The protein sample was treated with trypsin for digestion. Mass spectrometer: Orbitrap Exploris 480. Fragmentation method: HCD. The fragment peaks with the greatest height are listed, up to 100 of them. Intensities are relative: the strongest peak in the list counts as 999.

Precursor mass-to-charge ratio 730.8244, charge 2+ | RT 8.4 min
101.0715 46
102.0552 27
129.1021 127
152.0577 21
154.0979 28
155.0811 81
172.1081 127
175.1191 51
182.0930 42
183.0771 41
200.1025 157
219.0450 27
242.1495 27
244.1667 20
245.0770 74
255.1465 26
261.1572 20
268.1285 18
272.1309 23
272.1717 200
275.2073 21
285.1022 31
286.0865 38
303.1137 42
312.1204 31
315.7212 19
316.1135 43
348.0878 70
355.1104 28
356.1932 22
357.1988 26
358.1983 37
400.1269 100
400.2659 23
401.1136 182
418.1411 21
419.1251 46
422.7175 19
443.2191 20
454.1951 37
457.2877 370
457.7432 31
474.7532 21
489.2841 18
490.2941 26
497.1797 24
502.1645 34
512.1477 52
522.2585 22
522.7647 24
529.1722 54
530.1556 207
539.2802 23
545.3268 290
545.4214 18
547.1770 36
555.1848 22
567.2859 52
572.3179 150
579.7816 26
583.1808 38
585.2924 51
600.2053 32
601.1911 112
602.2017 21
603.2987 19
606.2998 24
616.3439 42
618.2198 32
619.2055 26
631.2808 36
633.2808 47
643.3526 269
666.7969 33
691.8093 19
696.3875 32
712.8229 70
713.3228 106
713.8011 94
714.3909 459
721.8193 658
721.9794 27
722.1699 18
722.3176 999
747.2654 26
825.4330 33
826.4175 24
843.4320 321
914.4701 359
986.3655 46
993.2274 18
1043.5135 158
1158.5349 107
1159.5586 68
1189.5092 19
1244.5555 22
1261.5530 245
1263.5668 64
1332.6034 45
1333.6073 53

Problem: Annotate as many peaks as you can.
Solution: 175.1191 is y(1) +R; 272.1717 is y(2) +P; 400.2659 is y(3) +K; 457.2877 is y(4) +G; 572.3179 is y(5) +D; 643.3526 is y(6) +A; 714.3909 is y(7) +A; 843.4320 is y(8) +E; 914.4701 is y(9) +A; 457.7432 is y(9) 2+; 1043.5135 is y(10) +E; 522.2585 is y(10) 2+; 1158.5349 is y(11) +D; 579.7816 is y(11) 2+; 1261.5530 is y(12) +C; 631.2808 is y(12) 2+; 1332.6034 is y(13) +A; 666.7969 is y(13) 2+; 200.1025 is b(2) +QA; 303.1137 is b(3) +C; 418.1411 is b(4) +D; 547.1770 is b(5) +E; 618.2198 is b(6) +A; 747.2654 is b(7) +E; 255.1465 is y(2)-NH3; 696.3875 is y(7)-H2O; 825.4330 is y(8)-H2O; 826.4175 is y(8)-NH3; 182.0930 is b(2)-H2O; 183.0771 is b(2)-NH3; 285.1022 is b(3)-H2O; 286.0865 is b(3)-NH3; 400.1269 is b(4)-H2O; 401.1136 is b(4)-NH3; 529.1722 is b(5)-H2O; 530.1556 is b(5)-NH3; 600.2053 is b(6)-H2O; 601.1911 is b(6)-NH3; 986.3655 is b(10)-H2O; 101.0715 is a(1); 172.1081 is a(2); 721.8193 is precursor-H2O 2+; 722.3176 is precursor-NH3 2+; 219.0450 is int(CD); 245.0770 is int(DE); 316.1135 is int(DEA); 348.0878 is int(CDE); 419.1251 is int(ACDE); 102.0552 is E immonium; 522.7647 is y(10) 2+ isotope; 1333.6073 is y(13) isotope

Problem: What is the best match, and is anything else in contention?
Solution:
- QACDEAEAADGKPR, very high, 99%

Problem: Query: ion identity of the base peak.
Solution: The ion precursor-NH3 2+ accounts for m/z 722.3176: the whole peptide after loss of ammonia.

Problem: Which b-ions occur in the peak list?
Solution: b2, b3, b4, b5, b6 and b7.

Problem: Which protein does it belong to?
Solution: Methionine synthase (Amuc_1961, B2UNQ8), residues 145 to 158.